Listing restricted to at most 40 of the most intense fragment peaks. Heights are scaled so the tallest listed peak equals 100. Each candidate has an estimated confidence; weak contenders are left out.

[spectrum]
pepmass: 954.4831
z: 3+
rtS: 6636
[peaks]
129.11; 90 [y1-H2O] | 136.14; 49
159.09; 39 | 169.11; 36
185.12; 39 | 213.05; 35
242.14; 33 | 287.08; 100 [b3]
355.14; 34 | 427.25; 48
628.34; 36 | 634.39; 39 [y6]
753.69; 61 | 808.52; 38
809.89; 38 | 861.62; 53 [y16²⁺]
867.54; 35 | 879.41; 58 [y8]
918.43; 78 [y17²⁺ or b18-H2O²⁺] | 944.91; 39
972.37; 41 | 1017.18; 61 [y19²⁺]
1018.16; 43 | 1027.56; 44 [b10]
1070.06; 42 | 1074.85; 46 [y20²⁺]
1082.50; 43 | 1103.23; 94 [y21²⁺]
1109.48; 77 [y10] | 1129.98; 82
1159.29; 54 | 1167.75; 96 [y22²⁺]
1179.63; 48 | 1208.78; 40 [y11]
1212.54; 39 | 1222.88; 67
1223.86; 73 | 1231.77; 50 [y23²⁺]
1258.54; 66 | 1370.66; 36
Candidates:
1. DGNIQEGDVVLKINGTVTENMSLTDAK: 90%
PTMs: none; Calculated mass: 2860.4124 Da; Precursor error: +5.3 ppm; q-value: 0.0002; Protein: Tight junction protein 1 (Tjp1, P39447); Residues: 220-246; Organism: Mus musculus; Stretches of unproven order: D1-N3, K12-T16, T18-E19, N20-M21, S22-K27

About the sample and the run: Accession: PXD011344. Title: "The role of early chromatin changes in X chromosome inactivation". This one is from Mus musculus. Recorded for this sample: strain: TX1072 female embryonic stem cell line or derived clone; material: embryonic stem cell nuclear extract; extract: anti-FLAG immunoprecipitation, on-bead digest. The protease here was trypsin. Which instrument and fragmentation? Orbitrap Fusion and HCD. Fragment m/z values are accurate only to about 0.5.